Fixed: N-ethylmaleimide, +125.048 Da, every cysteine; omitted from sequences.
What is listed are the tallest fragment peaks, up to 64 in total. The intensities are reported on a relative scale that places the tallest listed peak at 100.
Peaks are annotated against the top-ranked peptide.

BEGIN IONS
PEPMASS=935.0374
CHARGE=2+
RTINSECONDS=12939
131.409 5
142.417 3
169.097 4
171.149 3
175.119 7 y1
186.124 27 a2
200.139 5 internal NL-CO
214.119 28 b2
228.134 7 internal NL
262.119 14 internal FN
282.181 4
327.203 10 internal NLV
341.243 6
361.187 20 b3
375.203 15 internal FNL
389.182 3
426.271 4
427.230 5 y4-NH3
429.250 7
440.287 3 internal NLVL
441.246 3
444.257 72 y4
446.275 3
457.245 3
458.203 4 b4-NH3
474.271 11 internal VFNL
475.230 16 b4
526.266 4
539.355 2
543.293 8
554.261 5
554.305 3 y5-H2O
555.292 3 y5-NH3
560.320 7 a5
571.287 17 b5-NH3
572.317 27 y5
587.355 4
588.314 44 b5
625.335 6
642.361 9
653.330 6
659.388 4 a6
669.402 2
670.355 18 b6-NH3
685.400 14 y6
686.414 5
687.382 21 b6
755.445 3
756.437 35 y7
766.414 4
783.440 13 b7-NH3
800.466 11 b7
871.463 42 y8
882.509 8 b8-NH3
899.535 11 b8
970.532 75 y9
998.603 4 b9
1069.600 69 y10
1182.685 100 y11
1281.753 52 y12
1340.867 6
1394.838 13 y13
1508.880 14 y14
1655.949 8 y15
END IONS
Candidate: NVFNLVLVVDALQPTAR, probability 0.99
Elemental formula: C85H141N23O24; Intensity explained: 88%; Cleavages seen: 13 of 16; Taxon: Drosophila melanogaster; Observed mass: 1868.060 Da; Order not shown by the fragments: N1-V2, P14-A16

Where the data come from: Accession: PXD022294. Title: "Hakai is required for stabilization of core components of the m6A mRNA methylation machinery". Sample source (organism): Drosophila melanogaster. Sample details: strain: S2R+; material: cells; genotype: control knockdown (lacZ dsRNA). The digesting enzyme was trypsin. MS2 spectra: HCD, acquired on Q Exactive Plus.